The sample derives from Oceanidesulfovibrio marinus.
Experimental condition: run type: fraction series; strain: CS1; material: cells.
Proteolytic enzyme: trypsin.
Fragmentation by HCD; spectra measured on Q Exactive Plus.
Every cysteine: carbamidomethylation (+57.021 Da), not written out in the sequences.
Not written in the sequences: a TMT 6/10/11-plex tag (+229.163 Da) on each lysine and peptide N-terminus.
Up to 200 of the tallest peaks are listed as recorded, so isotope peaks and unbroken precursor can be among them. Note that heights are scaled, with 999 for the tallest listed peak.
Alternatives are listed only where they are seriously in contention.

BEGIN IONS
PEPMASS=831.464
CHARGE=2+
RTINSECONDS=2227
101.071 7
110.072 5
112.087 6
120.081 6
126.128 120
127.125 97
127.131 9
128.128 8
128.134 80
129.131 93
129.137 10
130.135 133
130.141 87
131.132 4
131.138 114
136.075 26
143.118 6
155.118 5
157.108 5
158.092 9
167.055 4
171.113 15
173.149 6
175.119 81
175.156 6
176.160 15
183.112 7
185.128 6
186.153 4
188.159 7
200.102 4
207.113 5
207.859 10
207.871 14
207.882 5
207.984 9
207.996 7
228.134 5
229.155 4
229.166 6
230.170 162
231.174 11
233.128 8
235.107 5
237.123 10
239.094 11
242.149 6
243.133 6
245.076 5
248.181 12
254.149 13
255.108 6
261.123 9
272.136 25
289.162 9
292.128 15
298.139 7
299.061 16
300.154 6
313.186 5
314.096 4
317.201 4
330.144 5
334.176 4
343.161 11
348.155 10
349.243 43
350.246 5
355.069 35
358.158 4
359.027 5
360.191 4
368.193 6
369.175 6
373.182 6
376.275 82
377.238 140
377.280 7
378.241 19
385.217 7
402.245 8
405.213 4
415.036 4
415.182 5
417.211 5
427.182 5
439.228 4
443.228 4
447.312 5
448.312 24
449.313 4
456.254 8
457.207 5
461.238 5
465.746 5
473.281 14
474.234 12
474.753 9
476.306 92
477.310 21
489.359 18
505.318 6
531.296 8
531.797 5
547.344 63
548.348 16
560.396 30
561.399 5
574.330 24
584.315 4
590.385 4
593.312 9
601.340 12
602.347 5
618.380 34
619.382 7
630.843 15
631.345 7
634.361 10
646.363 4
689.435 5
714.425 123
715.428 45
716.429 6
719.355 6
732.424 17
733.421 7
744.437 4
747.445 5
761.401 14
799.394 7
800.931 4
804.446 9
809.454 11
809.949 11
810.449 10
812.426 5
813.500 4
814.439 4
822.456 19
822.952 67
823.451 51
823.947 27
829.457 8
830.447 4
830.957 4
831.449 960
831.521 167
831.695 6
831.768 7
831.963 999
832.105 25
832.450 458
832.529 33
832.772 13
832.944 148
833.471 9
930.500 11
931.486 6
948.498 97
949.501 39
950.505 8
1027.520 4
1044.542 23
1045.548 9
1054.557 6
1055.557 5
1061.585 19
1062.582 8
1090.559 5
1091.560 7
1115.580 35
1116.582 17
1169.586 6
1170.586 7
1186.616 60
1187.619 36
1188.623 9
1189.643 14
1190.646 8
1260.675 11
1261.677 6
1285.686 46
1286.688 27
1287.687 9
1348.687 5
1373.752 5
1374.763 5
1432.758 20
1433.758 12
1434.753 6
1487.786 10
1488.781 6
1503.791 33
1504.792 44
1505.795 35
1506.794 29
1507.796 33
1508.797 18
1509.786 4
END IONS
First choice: FVAANTDIQALNR - very high, 99%
Molecular formula: C70[13C]4H121N20[15N]O22
Monoisotopic mass: 1660.9100 Da
Backbone bonds with an ion: 12 of 12
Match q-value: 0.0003
Source protein: Cell division protein FtsZ (ftsZ, A0A6P1ZMH0)
Position in protein: 40-52
Measured neutral mass: 1660.913 Da
Residues the ladder does not order: none
Ions assigned: 101.07 = imm(Q), 112.09 = imm(R-17), 120.08 = imm(F), 126.13 = tag reporter, 127.13 = tag reporter, 127.13 = tag reporter, 128.13 = tag reporter, 128.13 = tag reporter, 129.13 = tag reporter, 129.14 = tag reporter, 130.14 = tag reporter, 130.14 = tag reporter, 131.13 = tag reporter, 131.14 = tag reporter, 143.12 = internal VA-28, 157.11 = y1-18, 158.09 = y1-17, 171.11 = internal VA, 175.12 = y1, 185.13 = internal AL, 200.10 = internal QA, 228.13 = internal LN, 230.17 = whole tag, 231.17 = whole tag iso1, 242.15 = internal IQ, 272.14 = y2-17, 289.16 = y2, 313.19 = internal IQA, 349.24 = a1, 350.25 = a1 iso1, 377.24 = b1, 378.24 = b1 iso1, 385.22 = y3-17, 402.25 = y3, 448.31 = a2, 449.31 = a2 iso1, 456.25 = y4-17, 473.28 = y4, 476.31 = b2, 477.31 = b2 iso1, 547.34 = b3, 548.35 = b3 iso1, 584.32 = y5-17, 590.39 = a4, 601.34 = y5, 602.35 = y5 iso1, 618.38 = b4, 619.38 = b4 iso1, 714.43 = y6, 715.43 = y6 iso1, 716.43 = y6 iso2, 732.42 = b5, 733.42 = b5 iso1, 812.43 = y7-17, 822.46 = parent-18^2, 822.95 = parent-17^2, 823.45 = parent-17^2 iso1, 823.95 = parent-17^2 iso2, 829.46 = y7, 833.47 = b6, 930.50 = y8, 948.50 = b7, 949.50 = b7 iso1, 950.51 = b7 iso2, 1027.52 = y9-17, 1044.54 = y9, 1045.55 = y9 iso1, 1061.59 = b8, 1062.58 = b8 iso1, 1115.58 = y10, 1116.58 = y10 iso1, 1169.59 = y11-17, 1170.59 = y11-17 iso1, 1186.62 = y11, 1187.62 = y11 iso1, 1188.62 = y11 iso2, 1189.64 = b9, 1190.65 = b9 iso1, 1260.68 = b10, 1261.68 = b10 iso1, 1285.69 = y12, 1286.69 = y12 iso1, 1287.69 = y12 iso2, 1373.75 = b11, 1374.76 = b11 iso1